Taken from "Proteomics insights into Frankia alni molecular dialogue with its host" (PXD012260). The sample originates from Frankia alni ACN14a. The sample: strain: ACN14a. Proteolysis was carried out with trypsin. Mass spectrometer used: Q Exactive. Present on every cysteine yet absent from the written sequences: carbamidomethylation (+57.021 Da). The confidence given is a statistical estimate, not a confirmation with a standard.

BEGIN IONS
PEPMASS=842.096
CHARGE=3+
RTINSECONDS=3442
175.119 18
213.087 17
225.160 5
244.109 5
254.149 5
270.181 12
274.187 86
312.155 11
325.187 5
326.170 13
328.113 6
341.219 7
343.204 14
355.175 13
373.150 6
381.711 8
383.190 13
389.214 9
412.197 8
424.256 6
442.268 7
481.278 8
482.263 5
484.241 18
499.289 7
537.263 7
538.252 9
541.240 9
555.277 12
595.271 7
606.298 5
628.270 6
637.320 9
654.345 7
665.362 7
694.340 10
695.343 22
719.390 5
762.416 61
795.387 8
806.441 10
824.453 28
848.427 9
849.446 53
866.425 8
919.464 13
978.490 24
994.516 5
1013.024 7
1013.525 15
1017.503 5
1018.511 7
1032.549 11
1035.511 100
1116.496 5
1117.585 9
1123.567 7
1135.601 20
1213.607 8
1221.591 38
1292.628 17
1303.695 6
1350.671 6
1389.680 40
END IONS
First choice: VAVATGPLDPDVPAWGESPYLDVR
How sure: 0.99
PTMs: none; Molecular formula: C115H174N28O36; Calculated mass: 2523.2646 Da; Share of listed intensity explained: 77%; Residues whose order the peaks leave open: V1-V3, P7-D9, P10-V12, Y20-L21
Marked peaks: 175.119 y(1) | 274.187 y(2) | 389.214 y(3) | 665.362 y(5) | 762.416 y(6) | 381.711 y(6)^2+ | 849.446 y(7) | 978.490 y(8) | 1035.511 y(9) | 1221.591 y(10) | 1292.628 y(11) | 1389.680 y(12) | 695.343 y(12)^2+ | 270.181 b(3) | 341.219 b(4) | 442.268 b(5) | 499.289 b(6) | 824.453 b(9) | 1135.601 b(12) | 1303.695 b(14) | 1017.503 y(9)-H2O | 424.256 b(5)-H2O | 481.278 b(6)-H2O | 806.441 b(9)-H2O | 1117.585 b(12)-H2O | 213.087 DP internal | 244.109 WG internal | 312.155 PDV internal | 326.170 PLD internal | 328.113 DPD internal | 355.175 PAW internal | 373.150 WGE internal | 383.190 GPLD internal | 412.197 PAWG internal | 538.252 PLDPD internal | 541.240 PAWGE internal | 628.270 PAWGES internal | 637.320 PLDPDV internal